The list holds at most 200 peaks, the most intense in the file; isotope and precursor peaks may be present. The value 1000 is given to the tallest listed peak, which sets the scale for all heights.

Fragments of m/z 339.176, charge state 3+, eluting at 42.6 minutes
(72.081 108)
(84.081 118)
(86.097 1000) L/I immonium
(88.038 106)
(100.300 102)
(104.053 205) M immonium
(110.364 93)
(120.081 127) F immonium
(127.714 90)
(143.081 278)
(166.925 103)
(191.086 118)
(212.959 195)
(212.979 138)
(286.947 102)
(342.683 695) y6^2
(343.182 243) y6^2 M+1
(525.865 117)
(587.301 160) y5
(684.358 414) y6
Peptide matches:
#1 LSMPGFHAR: 0.90
PTMs: none
Elemental formula: C45H70N14O11S
Share of listed intensity explained: 63%
Bonds covered: 2 of 8
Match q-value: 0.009
Protein's organism: Bos taurus
Stretches of unproven order: L1-M3, G5-R9

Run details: The biological source of the sample is Bos taurus. Sample conditions: strain: German Holstein; material: kidney cortex and medulla; medium: total mixed ration, 15% crude protein. Peptides were produced with trypsin as the protease. Which instrument? Q Exactive HF.